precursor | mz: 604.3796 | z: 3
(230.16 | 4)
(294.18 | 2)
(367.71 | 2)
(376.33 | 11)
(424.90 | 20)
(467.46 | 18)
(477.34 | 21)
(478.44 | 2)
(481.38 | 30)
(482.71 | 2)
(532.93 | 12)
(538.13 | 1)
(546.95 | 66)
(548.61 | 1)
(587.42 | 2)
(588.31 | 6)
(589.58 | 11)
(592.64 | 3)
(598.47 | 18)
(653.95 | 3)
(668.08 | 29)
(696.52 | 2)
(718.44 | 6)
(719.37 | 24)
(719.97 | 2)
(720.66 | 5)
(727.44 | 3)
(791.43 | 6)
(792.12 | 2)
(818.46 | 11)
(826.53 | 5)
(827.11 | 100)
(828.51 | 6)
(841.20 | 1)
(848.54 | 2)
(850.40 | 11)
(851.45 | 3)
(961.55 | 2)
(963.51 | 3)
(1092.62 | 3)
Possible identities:
1. [TMT6plex]-K[TMT6plex]FNLMLETK[TMT6plex]: 99%
Elemental formula: C75[13C]12H146N15[15N]3O20S; Cleavages seen: 7 of 8; Protein match: Dihydrolipoyl dehydrogenase (lpdA, P0A9P2); Residues: 229-237; Precursor neutral mass: 1810.117 Da; Order taken from the database: L6-E7
Fragment assignments:
367.71 → b2^2+
376.33 → y1
424.90 → b3^2+
477.34 → y2
478.44 → y2 M+1
481.38 → b4^2+
482.71 → y6^2+
546.95 → b5^2+
587.42 → b1
588.31 → y3-H2O
598.47 → precursor-H2O^3+
668.08 → b7^2+
718.44 → b8^2+
719.37 → y4
848.54 → b3
850.40 → y5
851.45 → y5 M+1
961.55 → b4
963.51 → y6
1092.62 → b5

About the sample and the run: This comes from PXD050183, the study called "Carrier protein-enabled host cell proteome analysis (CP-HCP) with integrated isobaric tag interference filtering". The sample under study is from Escherichia coli. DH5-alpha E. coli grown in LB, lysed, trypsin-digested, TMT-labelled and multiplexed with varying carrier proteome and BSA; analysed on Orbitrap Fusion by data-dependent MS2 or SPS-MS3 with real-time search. The sample: strain: DH5-alpha; material: cell lysate digest; medium: LB broth. The protease used was trypsin. The fragmentation method was CID, and the measurements were made on Orbitrap Fusion. Fragment masses are of low resolution, good to about 0.5 m/z.